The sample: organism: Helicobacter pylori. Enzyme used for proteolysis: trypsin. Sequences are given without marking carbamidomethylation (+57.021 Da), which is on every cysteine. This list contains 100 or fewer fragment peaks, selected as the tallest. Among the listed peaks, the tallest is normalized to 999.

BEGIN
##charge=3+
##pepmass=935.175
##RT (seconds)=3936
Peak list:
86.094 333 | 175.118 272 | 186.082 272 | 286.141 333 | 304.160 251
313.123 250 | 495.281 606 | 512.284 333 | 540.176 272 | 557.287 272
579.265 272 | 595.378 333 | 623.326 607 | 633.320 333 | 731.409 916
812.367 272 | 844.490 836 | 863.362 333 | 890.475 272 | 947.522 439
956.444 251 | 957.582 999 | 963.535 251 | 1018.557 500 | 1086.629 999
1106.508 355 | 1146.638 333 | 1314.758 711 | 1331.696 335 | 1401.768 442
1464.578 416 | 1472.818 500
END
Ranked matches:
  IMIHQPLGGAQGQASDIEIISNEILR - 90%
Chemical formula: C121H203N35O39S
Monoisotopic mass: 2802.4698 Da
Bonds covered: 14 of 25
Organism: Helicobacter pylori
Precursor neutral mass: 2802.503 Da
Residues whose order the peaks leave open: I1-H4, P6-G8, G12-Q13, D16-I17, S21-L25
What each peak is: 86.09 = imm. L/I, 175.12 = y1, 495.28 = b4, 623.33 = b5, 731.41 = y6, 844.49 = y7, 890.48 = b8, 947.52 = b9, 957.58 = y8, 1018.56 = b10, 1086.63 = y9, 1146.64 = b11, 1314.76 = y11, 1331.70 = b13, 1401.77 = y12, 1472.82 = y13